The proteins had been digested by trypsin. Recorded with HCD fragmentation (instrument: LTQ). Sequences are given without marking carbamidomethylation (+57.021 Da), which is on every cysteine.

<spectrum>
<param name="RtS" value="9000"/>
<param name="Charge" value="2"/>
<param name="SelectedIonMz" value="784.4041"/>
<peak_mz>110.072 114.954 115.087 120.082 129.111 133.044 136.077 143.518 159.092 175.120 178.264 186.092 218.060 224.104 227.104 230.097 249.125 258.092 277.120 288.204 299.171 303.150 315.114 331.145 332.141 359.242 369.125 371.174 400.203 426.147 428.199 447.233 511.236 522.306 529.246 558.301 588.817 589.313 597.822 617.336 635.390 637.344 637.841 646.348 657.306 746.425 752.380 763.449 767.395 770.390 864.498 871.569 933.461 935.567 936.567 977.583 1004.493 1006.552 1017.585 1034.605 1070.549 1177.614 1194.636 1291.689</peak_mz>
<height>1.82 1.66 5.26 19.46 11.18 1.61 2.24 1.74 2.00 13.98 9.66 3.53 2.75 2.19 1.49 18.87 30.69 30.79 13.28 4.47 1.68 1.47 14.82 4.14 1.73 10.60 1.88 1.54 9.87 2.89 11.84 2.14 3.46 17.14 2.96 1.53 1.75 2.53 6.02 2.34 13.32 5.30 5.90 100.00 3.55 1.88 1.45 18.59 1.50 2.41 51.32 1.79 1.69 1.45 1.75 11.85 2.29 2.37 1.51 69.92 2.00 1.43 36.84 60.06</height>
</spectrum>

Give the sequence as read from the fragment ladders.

The precursor's neutral mass is 1566.794 Da, given m/z 784.4041 and charge 2+.

For the y series, read from the C-terminus and start from water plus a proton (19.018):
y1 175.120: +156.102 = R
y2 288.204: +113.084 = L/I
y3 359.242: +71.038 = A
y4 522.306: +163.064 = Y
y5 635.390: +113.084 = L/I
y6 763.449: +128.059 = Q
y7 864.498: +101.049 = T
y8 977.583: +113.085 = L/I
y9 1034.605: +57.022 = G
y10 1194.636: +160.031 = C(+57.02)
y11 1291.689: +97.053 = P
Last y ion to MH+: 276.11 = a gap consistent with E + F

That gives <gap 276.11>PCGLTQLYALR; these steps do not settle the rest. I and L are not distinguished.

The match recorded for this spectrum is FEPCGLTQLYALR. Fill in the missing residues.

The gap of 276.11 is FE, calculated 276.111.
Calculated mass 1566.786 Da; observed 1566.794 Da.

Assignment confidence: firm
Peak labels: 646.348: y11(2+), 1034.605: y9, 1291.689: y11, 864.498: y7, 1194.636: y10, 258.092: PC internal, 249.125: a2, 120.082: immonium F, 230.097: PC-28 internal, 763.449: y6, 522.306: y4, 315.114: PCG internal, 175.120: y1, 635.390: y5, 277.120: b2, 977.583: y8, 428.199: PCGL internal, 359.242: y3, 597.822: y10(2+), 637.841: y11-17(2+), 637.344: y11-18(2+), 288.204: y2, 331.145: CGL internal, 657.306: PCGLTQ internal, 529.246: PCGLT internal, 218.060: CG internal, 589.313: y10-17(2+), 136.077: immonium Y, 746.425: y6-17, 588.817: y10-18(2+), 133.044: immonium C(cam), 1017.585: y9-17, 227.104: EP internal, 1177.614: y10-17